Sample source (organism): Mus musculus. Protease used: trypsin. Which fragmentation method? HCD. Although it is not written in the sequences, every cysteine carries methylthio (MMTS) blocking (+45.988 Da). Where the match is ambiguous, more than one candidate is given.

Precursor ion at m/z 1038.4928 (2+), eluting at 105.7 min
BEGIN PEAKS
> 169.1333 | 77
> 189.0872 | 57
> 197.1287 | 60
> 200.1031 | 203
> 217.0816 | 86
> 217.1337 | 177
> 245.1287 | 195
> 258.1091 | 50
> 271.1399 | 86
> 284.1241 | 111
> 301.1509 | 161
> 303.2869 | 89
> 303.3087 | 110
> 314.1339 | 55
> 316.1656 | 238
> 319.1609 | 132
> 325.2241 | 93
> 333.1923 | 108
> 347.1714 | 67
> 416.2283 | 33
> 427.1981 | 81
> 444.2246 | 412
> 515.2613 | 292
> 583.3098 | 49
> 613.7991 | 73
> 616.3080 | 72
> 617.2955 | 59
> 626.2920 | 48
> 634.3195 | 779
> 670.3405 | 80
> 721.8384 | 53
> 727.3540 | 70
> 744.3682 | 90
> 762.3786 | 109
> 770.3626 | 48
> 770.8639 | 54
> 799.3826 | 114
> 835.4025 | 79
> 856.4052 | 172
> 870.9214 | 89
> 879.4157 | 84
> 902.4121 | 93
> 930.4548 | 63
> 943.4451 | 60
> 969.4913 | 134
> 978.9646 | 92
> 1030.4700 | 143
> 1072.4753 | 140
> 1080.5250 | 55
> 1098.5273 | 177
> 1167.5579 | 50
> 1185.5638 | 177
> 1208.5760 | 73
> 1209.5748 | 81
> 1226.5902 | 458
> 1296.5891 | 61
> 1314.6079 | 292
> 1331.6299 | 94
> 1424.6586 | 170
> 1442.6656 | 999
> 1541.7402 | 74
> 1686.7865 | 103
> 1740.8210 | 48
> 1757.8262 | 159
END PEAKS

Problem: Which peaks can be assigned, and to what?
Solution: y3 319.1609, y6 634.3195, y7 762.3786, y17 2+ 930.4548, b2 217.0816, b3 314.1339, b6 670.3405, b7 799.3826, b8 856.4052, b9 943.4451, b10 1072.4753, b11 1185.5638, b12 1314.6079, b13 1442.6656, b13 2+ 721.8384, b14 2+ 770.3626, b15 1686.7865, b16 1757.8262, b16 2+ 879.4157, b18 2+ 978.9646, y3-H2O 301.1509, y6-H2O 616.3080, y6-NH3 617.2955, y7-H2O 744.3682, b11-H2O 1167.5579, b12-H2O 1296.5891, b13-H2O 1424.6586, a2 189.0872, int. PV-CO 169.1333, int. PV 197.1287, int. AQ 200.1031, int. PF-CO 217.1337, int. PF 245.1287, int. EQ 258.1091, int. AQA 271.1399, int. PFA 316.1656, int. PVK 325.2241, int. FAQ 347.1714, int. QPFA 444.2246, int. PFAQA 515.2613, int. PVKEE 583.3098, b14 2+ isotope 770.8639

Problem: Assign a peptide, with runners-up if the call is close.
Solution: SEPVKEEGSELEQPFAQAT
Posterior probability: 99%

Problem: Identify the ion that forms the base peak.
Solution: What appears at m/z 1442.6656 is b13, namely the first 13 residues (SEPVKEEGSELEQ), charge 1+.

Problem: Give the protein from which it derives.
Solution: Scaffold attachment factor B1 (Safb, D3YXK2), residues 227 to 245 (shared; other genes: 2).

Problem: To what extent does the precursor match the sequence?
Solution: Since the calculated m/z is 1038.4920, the error works out to +0.7 ppm.